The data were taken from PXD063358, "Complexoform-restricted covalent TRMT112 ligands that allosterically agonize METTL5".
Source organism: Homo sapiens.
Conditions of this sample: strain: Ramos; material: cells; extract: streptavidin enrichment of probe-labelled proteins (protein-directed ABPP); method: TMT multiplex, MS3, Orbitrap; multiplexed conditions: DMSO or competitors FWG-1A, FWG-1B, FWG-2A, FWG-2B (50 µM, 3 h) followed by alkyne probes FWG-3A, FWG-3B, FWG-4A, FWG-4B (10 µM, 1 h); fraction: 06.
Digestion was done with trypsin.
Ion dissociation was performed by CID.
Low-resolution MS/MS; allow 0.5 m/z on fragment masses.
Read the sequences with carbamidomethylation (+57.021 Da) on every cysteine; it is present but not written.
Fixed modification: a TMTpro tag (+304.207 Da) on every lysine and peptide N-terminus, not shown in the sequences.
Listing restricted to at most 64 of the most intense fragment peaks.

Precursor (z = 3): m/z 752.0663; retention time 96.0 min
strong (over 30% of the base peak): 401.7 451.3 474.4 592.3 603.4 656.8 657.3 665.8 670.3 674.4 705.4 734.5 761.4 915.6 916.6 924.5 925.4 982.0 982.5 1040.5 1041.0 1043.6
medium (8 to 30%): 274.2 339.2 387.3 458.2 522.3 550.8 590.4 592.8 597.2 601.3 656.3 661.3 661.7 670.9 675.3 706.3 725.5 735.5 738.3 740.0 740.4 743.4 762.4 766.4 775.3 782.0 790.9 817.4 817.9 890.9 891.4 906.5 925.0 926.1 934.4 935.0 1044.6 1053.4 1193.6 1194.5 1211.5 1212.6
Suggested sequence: ALTDPIQGTEYSAESLVR
Match probability: 99%
Competing matches: n/a
Modifications: only the fixed ones; Elemental formula: C92[13C]7H161N23[15N]2O34; Explained intensity: 57%; Bond coverage: 13 of 17; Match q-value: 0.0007; Stretches of unproven order: A1-T3, P5-I6, G8-T9
Fragment ions: 924.5 -> y(8); 915.6 -> b(6); 705.4 -> b(4); 474.4 -> y(4); 982.0 -> b(16)-18^2; 761.4 -> y(7); 603.4 -> y(5); 1043.6 -> b(7); 674.4 -> y(6); 1040.5 -> b(17)^2; 670.3 -> y(12)^2; 916.6 -> b(6) M+1; 665.8 -> b(10)^2; 817.4 -> b(13)-18^2; 782.0 -> b(12)-18^2; 274.2 -> y(2); 790.9 -> b(12)^2; 601.3 -> b(9)^2; 1211.5 -> y(11); 890.9 -> b(14)^2; 706.3 -> b(4) M+1; 1053.4 -> y(9); 1193.6 -> y(11)-18; 387.3 -> y(3); 775.3 -> y(14)^2; 762.4 -> y(7) M+1; 934.4 -> b(15)^2; 906.5 -> y(8)-18; 1044.6 -> b(7) M+1; 675.3 -> y(6) M+1; 1212.6 -> y(11) M+1; 743.4 -> y(7)-18; 1194.5 -> y(11)-18 M+1; 590.4 -> b(3)